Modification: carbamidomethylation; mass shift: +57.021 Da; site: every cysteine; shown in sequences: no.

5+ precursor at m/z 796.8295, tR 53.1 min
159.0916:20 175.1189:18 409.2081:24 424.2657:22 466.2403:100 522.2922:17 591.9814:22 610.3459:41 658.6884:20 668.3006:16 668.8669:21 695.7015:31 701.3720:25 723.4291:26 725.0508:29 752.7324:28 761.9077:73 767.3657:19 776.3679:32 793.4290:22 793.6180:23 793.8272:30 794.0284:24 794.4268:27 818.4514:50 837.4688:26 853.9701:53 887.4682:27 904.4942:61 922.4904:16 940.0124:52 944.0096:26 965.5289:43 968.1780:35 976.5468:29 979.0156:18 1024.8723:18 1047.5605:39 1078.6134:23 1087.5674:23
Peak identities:
466.24  y3
761.91  y12++
904.49  y15++
853.97  y14++
940.01  y16++
818.45  y13++
965.53  b9
610.35  b5
1047.56  y18++
968.18  y24+++
725.05  b19+++
887.47  b15++
794.43  b14++
837.47  b7
944.01  b16++
723.43  b6
701.37  b18+++
1078.61  b10
591.98  b15+++
424.27  b4
793.43  precursor-NH3^5
668.87  y11++
658.69  b17+++
159.09  imm. W
767.37  y6
175.12  y1
979.02  b17-NH3++
1024.87  y26+++
668.30  y5
922.49  y23+++
Putative peptide: RPAVWLNAGIHSREWISQATAIWTARKIVSDYQR [99%]
Mods: none | Molecular formula: C180H279N55O48 | Theoretical neutral mass: 3979.1082 Da | Precursor error: +0.7 ppm | Intensity explained: 79% | Bond coverage: 22 of 33 | Protein: Carboxypeptidase A4 (CPA4, Q9UI42) | Precursor neutral mass: 3979.111 Da

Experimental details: The sample was sourced from Homo sapiens. Digestion was done with trypsin. Fragmentation technique: HCD.